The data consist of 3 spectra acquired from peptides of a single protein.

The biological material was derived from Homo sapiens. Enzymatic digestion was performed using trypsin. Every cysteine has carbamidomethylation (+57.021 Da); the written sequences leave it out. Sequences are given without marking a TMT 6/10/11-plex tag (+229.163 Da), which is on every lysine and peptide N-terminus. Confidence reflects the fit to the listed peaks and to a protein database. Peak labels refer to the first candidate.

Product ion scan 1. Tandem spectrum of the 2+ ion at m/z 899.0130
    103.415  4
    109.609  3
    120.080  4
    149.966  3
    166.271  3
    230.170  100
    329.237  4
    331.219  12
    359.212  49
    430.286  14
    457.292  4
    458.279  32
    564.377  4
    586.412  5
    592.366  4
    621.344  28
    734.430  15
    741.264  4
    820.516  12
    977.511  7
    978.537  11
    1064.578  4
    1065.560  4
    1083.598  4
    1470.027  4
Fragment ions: 120.08 (imm. F) | 230.17 (intact tag) | 331.22 (a1) | 359.21 (b1) | 430.29 (a2) | 458.28 (b2) | 586.41 (y3) | 592.37 (int SFK) | 621.34 (b3) | 734.43 (b4) | 820.52 (y5) | 977.51 (b6)
Peptide call: EVYLQDSFKPL 99%

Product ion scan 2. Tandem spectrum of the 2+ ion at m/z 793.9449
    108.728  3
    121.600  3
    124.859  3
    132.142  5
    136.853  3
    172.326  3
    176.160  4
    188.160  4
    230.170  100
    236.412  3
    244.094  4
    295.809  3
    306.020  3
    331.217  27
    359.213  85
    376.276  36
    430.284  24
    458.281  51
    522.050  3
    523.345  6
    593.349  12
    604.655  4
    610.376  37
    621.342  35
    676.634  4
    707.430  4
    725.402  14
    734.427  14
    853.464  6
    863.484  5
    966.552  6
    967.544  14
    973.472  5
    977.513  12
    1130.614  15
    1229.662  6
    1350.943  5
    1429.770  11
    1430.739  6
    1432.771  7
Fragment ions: 230.17 (intact tag) | 244.09 (int QD) | 331.22 (a1) | 359.21 (b1) | 376.28 (y1) | 430.28 (a2) | 458.28 (b2) | 523.35 (y2) | 593.35 (a3) | 610.38 (y3) | 621.34 (b3) | 725.40 (y4) | 734.43 (b4) | 853.46 (y5) | 966.55 (y6) | 977.51 (b6)
Peptide call: EVYLQDSFK 99%

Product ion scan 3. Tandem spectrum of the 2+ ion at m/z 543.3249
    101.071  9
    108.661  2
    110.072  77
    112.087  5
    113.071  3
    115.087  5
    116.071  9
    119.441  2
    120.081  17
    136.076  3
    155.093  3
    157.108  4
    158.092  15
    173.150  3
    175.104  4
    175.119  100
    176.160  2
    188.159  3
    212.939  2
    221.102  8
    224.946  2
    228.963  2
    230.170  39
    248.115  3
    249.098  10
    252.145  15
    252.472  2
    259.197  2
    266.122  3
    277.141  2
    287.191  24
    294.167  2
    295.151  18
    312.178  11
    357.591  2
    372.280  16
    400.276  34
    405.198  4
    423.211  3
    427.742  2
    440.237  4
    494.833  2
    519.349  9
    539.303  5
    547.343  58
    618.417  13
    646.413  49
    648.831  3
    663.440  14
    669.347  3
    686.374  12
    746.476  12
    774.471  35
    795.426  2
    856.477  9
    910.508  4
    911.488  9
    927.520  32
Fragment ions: 101.07 (imm. Q) | 110.07 (imm. H) | 112.09 (imm. R-NH3) | 120.08 (imm. F) | 157.11 (y1-H2O) | 158.09 (y1-NH3) | 175.12 (y1) | 230.17 (intact tag) | 259.20 (a1) | 266.12 (int QH) | 287.19 (b1) | 294.17 (y2-H2O) | 295.15 (y2-NH3) | 312.18 (y2) | 372.28 (a2) | 400.28 (b2) | 423.21 (y3-NH3) | 440.24 (y3) | 519.35 (a3) | 539.30 (y4) | 547.34 (b3) | 618.42 (a4) | 646.41 (b4) | 669.35 (y5-NH3) | 686.37 (y5) | 746.48 (a5) | 774.47 (b5)
Peptide call: GIFVQHR 99%

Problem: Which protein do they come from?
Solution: 5'-AMP-activated protein kinase subunit gamma-1 (PRKAG1, P54619).

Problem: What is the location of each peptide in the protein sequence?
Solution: EVYLQDSFK (119-127), EVYLQDSFKPL (119-129), GIFVQHR (218-224).

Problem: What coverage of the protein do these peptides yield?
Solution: The coverage comes to 18 of 331 residues, or 5%.